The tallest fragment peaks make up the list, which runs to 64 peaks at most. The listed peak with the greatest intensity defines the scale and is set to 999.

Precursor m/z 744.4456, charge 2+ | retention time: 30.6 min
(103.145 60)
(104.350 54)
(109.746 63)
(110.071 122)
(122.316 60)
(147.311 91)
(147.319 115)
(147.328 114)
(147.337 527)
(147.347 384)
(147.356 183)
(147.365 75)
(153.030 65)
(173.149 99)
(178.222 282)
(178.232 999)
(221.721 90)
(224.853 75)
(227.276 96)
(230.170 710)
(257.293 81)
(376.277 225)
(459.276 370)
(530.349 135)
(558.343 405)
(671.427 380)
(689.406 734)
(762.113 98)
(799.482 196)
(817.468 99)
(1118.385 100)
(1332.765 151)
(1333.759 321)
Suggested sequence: [+229.1629]-TQVLQPSEK[+229.1629] (confidence 0.99)
Elemental formula: C60[13C]8H116N14[15N]2O20; Precursor mass error: +0.4 ppm; Precursor neutral mass: 1486.877 Da; Order taken from the database: T1-Q2, P6-E8
Labelled peaks: whole tag (230.170), y1 (376.277), b2 (459.276), a3 (530.349), b3 (558.343), b4 (671.427), y4 (689.406), b5 (799.482), y5 (817.468)

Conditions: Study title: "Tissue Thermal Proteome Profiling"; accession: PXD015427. Taxonomy: Rattus norvegicus. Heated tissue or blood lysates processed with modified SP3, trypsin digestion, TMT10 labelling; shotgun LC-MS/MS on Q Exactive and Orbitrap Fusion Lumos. The digesting enzyme was trypsin. These are HCD spectra.